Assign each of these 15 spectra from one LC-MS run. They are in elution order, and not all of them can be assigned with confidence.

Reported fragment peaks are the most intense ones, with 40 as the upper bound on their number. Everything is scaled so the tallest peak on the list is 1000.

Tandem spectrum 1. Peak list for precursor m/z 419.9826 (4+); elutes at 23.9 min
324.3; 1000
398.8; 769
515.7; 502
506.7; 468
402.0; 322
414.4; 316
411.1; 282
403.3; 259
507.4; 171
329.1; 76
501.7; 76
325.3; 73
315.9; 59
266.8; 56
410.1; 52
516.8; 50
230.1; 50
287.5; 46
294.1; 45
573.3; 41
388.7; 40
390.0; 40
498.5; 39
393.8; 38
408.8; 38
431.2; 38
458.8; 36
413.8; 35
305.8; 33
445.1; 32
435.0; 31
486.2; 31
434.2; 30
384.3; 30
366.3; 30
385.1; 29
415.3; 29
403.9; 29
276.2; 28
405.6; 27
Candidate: no confident match
Observed mass: 1675.901 Da

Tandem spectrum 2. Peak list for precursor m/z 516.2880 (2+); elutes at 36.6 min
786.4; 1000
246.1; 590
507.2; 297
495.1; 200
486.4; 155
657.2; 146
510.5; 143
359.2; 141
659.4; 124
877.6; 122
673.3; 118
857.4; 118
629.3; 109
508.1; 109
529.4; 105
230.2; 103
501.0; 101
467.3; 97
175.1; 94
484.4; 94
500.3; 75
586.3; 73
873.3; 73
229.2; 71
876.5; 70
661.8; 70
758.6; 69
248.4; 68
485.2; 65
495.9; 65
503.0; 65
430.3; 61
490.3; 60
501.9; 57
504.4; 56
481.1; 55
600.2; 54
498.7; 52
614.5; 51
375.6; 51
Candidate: (tmt)-EAVGAEAR (95%)
Elemental formula: C40[13C]4H75N12[15N]O15
Backbone bonds with an ion: 7 of 7
Observed mass: 1030.561 Da
Residues the ladder does not order: none
Annotation: 175.1 y_1, 246.1 y_2, 673.3 y_7, 359.2 b_1, 430.3 b_2, 529.4 b_3, 586.3 b_4, 657.2 b_5, 786.4 b_6, 857.4 b_7, 229.2 y_2-NH3, 629.3 a_5, 507.2 precursor-H2O++

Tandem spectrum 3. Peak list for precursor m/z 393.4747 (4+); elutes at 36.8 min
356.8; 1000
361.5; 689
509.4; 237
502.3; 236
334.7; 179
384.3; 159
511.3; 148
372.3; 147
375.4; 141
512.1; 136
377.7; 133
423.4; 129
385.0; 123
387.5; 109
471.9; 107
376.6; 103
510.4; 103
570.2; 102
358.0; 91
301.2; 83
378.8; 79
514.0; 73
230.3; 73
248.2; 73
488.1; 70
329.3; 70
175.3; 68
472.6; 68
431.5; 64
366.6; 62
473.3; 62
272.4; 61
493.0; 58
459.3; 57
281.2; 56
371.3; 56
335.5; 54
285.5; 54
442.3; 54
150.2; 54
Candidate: no confident match
Observed mass: 1569.870 Da

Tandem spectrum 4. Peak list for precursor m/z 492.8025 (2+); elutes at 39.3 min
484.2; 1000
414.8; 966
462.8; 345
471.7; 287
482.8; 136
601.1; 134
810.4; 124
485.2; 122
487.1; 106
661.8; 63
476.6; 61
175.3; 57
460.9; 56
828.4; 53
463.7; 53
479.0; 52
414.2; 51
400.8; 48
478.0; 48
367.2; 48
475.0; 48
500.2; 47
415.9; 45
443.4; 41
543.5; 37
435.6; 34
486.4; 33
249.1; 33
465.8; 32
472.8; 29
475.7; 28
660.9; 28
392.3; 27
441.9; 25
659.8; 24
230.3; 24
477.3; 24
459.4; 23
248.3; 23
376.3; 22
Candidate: unassigned
Observed mass: 983.590 Da

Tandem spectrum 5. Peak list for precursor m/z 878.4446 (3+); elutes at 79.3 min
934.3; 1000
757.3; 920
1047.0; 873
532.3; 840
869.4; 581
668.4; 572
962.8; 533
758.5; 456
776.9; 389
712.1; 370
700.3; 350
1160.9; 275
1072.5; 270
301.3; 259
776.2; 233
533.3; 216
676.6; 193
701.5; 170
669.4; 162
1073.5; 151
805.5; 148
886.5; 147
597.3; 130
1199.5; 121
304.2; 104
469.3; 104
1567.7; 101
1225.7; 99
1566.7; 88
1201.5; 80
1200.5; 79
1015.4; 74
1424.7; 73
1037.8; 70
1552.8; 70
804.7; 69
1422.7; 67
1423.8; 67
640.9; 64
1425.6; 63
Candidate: none found
Observed mass: 2632.312 Da

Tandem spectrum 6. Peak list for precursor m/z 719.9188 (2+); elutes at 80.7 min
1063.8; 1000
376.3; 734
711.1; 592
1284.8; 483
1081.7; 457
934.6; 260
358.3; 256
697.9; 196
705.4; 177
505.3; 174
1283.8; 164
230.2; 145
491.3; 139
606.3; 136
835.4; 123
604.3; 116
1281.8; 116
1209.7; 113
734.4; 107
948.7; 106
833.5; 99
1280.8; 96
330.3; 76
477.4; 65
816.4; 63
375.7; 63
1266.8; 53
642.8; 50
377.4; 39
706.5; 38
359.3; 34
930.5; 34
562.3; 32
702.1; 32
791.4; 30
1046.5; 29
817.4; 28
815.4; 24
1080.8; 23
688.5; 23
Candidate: (tmt)-FNLQTTEK(tmt) (40%) or (tmt)-FNQLTTEK(tmt) (35%)
Observed mass: 1437.823 Da
Annotation for the leading candidate: 376.3 y_1, 505.3 y_2, 606.3 y_3, 835.4 y_5, 948.7 y_6, 491.3 b_2, 604.3 b_3, 833.5 b_5, 934.6 b_6, 1063.8 b_7, 358.3 y_1-H2O, 930.5 y_6-H2O, 815.4 b_5-H2O, 816.4 b_5-NH3, 1046.5 b_7-NH3, 711.1 precursor-H2O++

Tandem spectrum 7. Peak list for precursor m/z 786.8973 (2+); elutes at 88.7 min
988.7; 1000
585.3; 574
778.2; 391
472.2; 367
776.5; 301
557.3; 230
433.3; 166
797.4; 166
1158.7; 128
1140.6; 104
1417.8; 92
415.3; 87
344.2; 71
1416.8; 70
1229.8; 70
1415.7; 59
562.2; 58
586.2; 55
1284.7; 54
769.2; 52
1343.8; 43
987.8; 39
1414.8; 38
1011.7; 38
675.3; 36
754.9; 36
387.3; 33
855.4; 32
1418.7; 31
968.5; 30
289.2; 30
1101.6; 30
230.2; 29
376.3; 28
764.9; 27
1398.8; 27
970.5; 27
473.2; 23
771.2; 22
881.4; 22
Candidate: (tmt)-GYELYLSNDNR (70%)
Observed mass: 1571.780 Da
Annotation: 289.2 y_2, 881.4 y_7, 855.4 b_5, 968.5 b_6, 1284.7 b_9, 1398.8 b_10, 433.3 b_2-NH3, 675.3 b_4-NH3, 778.2 precursor-H2O++

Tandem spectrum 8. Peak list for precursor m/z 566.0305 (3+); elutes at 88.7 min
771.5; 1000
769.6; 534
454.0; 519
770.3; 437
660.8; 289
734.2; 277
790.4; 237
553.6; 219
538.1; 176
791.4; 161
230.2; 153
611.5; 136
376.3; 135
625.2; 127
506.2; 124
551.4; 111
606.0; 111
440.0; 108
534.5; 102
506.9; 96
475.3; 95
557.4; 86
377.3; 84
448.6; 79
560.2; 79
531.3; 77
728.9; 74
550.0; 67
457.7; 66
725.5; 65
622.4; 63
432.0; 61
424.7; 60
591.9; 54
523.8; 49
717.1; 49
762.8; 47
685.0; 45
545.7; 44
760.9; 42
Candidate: (tmt)-FATK(tmt)PAFVK(tmt) (85%)
Elemental formula: C74[13C]12H137N14[15N]3O17
Backbone bonds with an ion: 5 of 8
Observed mass: 1695.070 Da
Residues the ladder does not order: F1-A2, T3-K4, P5-A6
Annotation: 376.3 y_1, 475.3 y_2, 622.4 y_3, 790.4 y_5, 625.2 y_7++, 454.0 b_4++, 538.1 b_6++, 611.5 b_7++, 531.3 b_3-H2O, 660.8 b_8++ or y_8++

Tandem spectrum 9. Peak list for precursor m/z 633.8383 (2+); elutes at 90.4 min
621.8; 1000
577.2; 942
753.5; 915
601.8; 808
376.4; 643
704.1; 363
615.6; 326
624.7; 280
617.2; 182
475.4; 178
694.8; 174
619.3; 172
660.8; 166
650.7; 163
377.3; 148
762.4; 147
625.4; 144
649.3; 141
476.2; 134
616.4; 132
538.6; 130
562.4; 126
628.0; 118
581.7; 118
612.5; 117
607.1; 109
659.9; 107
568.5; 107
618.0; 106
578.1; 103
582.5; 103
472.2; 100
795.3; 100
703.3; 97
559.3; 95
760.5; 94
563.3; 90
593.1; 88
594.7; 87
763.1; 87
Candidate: unassigned
Observed mass: 1265.662 Da

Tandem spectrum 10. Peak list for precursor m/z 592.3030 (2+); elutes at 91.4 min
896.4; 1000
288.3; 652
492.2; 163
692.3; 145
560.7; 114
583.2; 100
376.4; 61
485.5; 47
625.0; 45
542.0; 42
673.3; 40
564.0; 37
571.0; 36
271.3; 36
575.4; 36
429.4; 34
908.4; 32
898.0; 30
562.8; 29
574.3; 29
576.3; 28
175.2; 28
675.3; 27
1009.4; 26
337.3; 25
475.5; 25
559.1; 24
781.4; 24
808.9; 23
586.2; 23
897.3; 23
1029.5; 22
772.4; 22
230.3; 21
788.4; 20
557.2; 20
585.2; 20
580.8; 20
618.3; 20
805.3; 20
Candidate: (tmt)-FDTMGDLR (75%)
Observed mass: 1182.591 Da
Annotation: 175.2 y_1, 288.3 y_2, 692.3 y_6, 492.2 b_2, 781.4 b_5, 896.4 b_6, 1009.4 b_7, 271.3 y_2-NH3, 574.3 y_5-NH3, 675.3 y_6-NH3, 575.4 b_3-H2O, 583.2 precursor-H2O++, 897.3 b_6 isotope

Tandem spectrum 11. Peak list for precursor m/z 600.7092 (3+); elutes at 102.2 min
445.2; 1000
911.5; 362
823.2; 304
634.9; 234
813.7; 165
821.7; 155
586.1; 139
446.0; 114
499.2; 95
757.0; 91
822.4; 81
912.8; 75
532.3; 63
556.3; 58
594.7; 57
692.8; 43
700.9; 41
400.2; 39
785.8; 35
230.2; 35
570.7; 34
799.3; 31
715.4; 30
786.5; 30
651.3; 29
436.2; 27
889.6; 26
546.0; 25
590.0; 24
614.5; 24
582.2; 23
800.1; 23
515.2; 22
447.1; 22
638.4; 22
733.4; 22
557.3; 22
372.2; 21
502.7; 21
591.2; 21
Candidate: (tmt)-GLVTPVDK(tmt)PFLR (95%)
Elemental formula: C79[13C]8H144N18[15N]2O20
Backbone bonds with an ion: 7 of 11
Observed mass: 1799.106 Da
Residues the ladder does not order: G1-L2, T4-V6, P9-F10
Annotation: 532.3 y_4, 889.6 y_5, 445.2 y_5++, 502.7 y_6++, 651.3 y_9++, 700.9 y_10++, 400.2 b_2, 499.2 b_3, 911.5 b_7, 634.9 b_8++, 757.0 b_10++, 813.7 b_11++, 582.2 b_4-H2O, 372.2 a_2

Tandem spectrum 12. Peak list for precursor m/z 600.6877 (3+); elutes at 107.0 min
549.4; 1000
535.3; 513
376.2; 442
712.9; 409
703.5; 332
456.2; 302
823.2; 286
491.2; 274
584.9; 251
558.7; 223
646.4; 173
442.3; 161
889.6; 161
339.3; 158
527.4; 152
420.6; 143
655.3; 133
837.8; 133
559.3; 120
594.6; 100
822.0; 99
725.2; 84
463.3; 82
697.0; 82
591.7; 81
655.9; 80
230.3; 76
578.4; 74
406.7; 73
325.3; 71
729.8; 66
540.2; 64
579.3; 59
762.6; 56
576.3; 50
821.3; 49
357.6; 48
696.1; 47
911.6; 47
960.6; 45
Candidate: unassigned
Observed mass: 1799.041 Da

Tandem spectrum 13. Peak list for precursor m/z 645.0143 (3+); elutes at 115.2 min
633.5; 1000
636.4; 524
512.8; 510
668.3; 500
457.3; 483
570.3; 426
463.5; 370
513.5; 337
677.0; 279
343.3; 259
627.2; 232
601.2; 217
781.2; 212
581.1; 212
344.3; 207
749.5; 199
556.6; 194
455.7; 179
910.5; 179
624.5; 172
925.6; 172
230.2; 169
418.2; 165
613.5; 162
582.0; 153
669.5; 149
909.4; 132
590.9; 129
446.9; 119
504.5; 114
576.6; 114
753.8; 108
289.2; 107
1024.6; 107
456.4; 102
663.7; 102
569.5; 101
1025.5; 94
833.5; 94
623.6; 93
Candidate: (tmt)-IPLEADGVQLSYENR (99%)
Elemental formula: C82[13C]4H138N21[15N]O28
Backbone bonds with an ion: 8 of 14
Observed mass: 1932.021 Da
Residues the ladder does not order: P2-A5, D6-G7, Q9-L10, N14-R15
Annotation: 289.2 y_2, 418.2 y_3, 668.3 y_5, 909.4 y_7, 590.9 y_10++, 343.3 b_1, 925.6 b_7, 463.5 b_7++, 1024.6 b_8, 512.8 b_8++, 633.5 b_10++, 677.0 b_11++, 624.5 b_10-H2O++, 749.5 b_12-H2O++

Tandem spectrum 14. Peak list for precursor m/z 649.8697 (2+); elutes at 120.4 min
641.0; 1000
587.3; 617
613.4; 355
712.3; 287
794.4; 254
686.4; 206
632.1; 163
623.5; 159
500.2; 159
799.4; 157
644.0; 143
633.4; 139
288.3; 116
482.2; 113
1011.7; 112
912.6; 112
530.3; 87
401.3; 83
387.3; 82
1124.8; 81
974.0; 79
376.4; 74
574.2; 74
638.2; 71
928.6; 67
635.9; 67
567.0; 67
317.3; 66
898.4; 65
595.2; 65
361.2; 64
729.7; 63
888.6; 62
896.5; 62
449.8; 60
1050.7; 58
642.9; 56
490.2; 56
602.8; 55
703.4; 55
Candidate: no peptide assigned
Observed mass: 1297.725 Da

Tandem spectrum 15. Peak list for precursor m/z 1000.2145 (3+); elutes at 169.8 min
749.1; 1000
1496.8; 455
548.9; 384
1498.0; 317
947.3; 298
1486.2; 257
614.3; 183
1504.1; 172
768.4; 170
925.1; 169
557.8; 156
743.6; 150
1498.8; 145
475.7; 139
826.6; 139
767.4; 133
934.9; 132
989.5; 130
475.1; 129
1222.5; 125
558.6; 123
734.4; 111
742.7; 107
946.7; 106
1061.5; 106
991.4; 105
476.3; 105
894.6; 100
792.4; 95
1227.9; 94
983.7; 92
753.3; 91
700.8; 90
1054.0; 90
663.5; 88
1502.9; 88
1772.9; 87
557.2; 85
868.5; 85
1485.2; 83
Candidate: (tmt)-IVDPLVTFLSTSPPEIAYVC(cam)LAHAR (90%)
Elemental formula: C135[13C]4H221N32[15N]O38S
Backbone bonds with an ion: 7 of 24
Observed mass: 2997.622 Da
Residues the ladder does not order: I1-L5, V6-L9, S10-T11, P14-A17, V19-R25
Annotation: 826.6 y_7, 989.5 y_8, 700.8 y_12++, 1496.8 y_13, 749.1 y_13++, 792.4 y_14++, 767.4 b_5, 1227.9 b_9, 1502.9 b_12, 1498.0 y_13 isotope

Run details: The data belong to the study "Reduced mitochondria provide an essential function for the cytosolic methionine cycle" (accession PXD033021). organism=Paratrimastix pyriformis. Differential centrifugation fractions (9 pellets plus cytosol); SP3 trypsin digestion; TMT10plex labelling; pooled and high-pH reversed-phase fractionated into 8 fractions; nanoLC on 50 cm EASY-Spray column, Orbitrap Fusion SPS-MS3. The sample: material: cells; tmt channels: differential centrifugation subcellular fractions (LOPIT). The protein sample was treated with trypsin for digestion. Run on Orbitrap Fusion, fragmented with CID. Fragments were measured at unit resolution, so match them within 0.5 m/z.